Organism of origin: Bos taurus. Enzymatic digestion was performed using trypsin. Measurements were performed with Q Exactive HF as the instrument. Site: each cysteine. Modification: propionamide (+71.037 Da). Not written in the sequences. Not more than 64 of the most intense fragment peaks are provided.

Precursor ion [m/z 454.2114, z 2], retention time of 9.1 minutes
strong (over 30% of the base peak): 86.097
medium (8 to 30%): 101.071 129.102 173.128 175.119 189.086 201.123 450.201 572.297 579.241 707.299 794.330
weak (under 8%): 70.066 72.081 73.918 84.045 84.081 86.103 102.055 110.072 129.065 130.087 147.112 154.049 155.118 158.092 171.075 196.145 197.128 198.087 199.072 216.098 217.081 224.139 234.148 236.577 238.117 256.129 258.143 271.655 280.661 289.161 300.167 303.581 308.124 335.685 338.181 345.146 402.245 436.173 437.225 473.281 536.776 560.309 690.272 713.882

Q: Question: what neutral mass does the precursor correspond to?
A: Multiplying (m/z − 1.00728) by 2 gives a neutral mass of 906.408 Da.

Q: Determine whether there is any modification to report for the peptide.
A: No, none to report.

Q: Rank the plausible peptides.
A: {"LSQECEK": 0.99}

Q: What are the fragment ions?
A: [(84.045, "E-H2O immonium"), (84.081, "K-NH3 immonium"), (86.097, "L/I immonium"), (101.071, "Q immonium"), (102.055, "E immonium"), (129.102, "y(1)-H2O"), (130.087, "y(1)-NH3"), (147.112, "y(1)"), (173.128, "a(2)"), (198.087, "int. SQ-H2O"), (201.123, "b(2)"), (216.098, "int. SQ"), (258.143, "y(2)-H2O"), (345.146, "y(5)-H2O 2+"), (450.201, "y(3)"), (579.241, "y(4)"), (690.272, "y(5)-NH3"), (707.299, "y(5)"), (794.330, "y(6)")]

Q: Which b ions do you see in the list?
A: b2.

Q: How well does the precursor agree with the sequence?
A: The deviation from the calculated m/z of 454.2131 is -3.8 ppm.

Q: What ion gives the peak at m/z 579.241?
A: m/z 579.241 is identified as y(4), representing the last 4 residues (ECEK), charge 1+.